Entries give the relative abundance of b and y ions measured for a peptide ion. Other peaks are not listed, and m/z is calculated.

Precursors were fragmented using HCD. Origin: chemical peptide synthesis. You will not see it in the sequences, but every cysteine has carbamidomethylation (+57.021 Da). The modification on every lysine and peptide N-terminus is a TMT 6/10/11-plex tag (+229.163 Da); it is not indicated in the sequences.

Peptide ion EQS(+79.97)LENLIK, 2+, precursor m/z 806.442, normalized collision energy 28
[
mz=359.21 int=33 b1
mz=376.28 int=100 y1
mz=487.27 int=27 b2
mz=489.36 int=31 y2
mz=602.44 int=15 y3
mz=716.49 int=31 y4
mz=845.53 int=22 y5
mz=896.40 int=11 b5
mz=958.61 int=33 y6
mz=1010.44 int=5 b6
mz=1125.61 int=4 y7
mz=1236.61 int=15 b8
]

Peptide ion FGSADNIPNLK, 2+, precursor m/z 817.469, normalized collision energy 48
[
mz=376.28 int=48 y1
mz=377.24 int=41 b1
mz=434.26 int=26 b2
mz=489.36 int=25 y2
mz=521.29 int=30 b3
mz=592.33 int=16 b4
mz=603.40 int=11 y3
mz=700.46 int=38 y4
mz=707.36 int=100 b5
mz=813.54 int=1 y5
mz=821.40 int=63 b6
mz=934.48 int=4 b7
]

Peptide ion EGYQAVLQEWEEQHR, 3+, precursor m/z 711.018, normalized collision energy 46
[
mz=175.12 int=36 y1
mz=312.18 int=11 y2
mz=359.21 int=15 b1
mz=416.23 int=40 b2
mz=440.24 int=12 y3
mz=569.28 int=12 y4
mz=579.30 int=67 b3
mz=698.32 int=9 y5
mz=707.36 int=100 b4
mz=778.39 int=65 b5
mz=877.46 int=13 b6
mz=884.40 int=13 y6
mz=990.55 int=2 b7
mz=1013.44 int=7 y7
mz=1141.50 int=3 y8
mz=1254.59 int=3 y9
]

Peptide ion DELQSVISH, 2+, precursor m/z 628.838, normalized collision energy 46
[
mz=156.08 int=98 y1
mz=243.11 int=33 y2
mz=345.20 int=27 b1
mz=356.19 int=2 y3
mz=474.24 int=100 b2
mz=587.32 int=75 b3
mz=715.38 int=79 b4
mz=802.41 int=52 b5
mz=901.48 int=5 b6
]

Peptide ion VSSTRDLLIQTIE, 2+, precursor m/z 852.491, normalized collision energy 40
[
mz=148.06 int=20 y1
mz=261.14 int=16 y2
mz=329.24 int=47 b1
mz=416.27 int=15 b2
mz=438.24 int=100 b6++
mz=494.78 int=37 b7++
mz=503.30 int=12 b3
mz=551.33 int=72 b8++
mz=601.34 int=4 y10++
mz=603.33 int=4 y5
mz=604.35 int=21 b4
mz=607.87 int=49 b9++
mz=671.90 int=80 b10++
mz=722.42 int=21 b11++
mz=760.45 int=7 b5
mz=875.48 int=23 b6
mz=944.53 int=4 y8
mz=988.56 int=13 b7
mz=1100.63 int=7 y9
mz=1101.65 int=27 b8
mz=1201.68 int=5 y10
mz=1214.73 int=19 b9
mz=1288.71 int=5 y11
mz=1342.79 int=8 b10
mz=1375.74 int=21 y12
]